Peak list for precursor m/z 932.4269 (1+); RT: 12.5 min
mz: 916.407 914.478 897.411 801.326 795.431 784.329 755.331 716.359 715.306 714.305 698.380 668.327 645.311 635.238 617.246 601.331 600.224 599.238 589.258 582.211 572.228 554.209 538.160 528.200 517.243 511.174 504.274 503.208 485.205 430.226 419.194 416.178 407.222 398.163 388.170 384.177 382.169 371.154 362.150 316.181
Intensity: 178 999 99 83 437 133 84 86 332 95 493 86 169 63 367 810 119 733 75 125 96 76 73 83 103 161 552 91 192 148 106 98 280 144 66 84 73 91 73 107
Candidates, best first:
  SEAGASNPSL (99%)
Modifications: none; Elemental formula: C37H61N11O17; Backbone bonds with an ion: 7 of 9; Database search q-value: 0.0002; Protein: Microtubule-actin cross-linking factor 1, isoforms 6/7 (MACF1, O94854); Residues: 156-165; Measured neutral mass: 931.420 Da
Explained peaks: y3 (316.181); y4 (430.226); y5 (517.243); y7 (645.311); y8 (716.359); b5 (416.178); b6 (503.208); b7 (617.246); b8 (714.305); b9 (801.326); b5-H2O (398.163); b6-H2O (485.205); b7-H2O (599.238); b7-NH3 (600.224); b9-NH3 (784.329); a7 (589.258)

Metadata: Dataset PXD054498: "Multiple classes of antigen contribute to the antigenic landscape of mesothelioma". Organism(s): Homo sapiens. Sample details: material: pleural effusion cells; clinical group: epithelioid malignant pleural mesothelioma; extract: HLA class I peptides (W6/32 immunoprecipitation). Protease: none. Source instrument: Bruker Daltonics timsTOF series.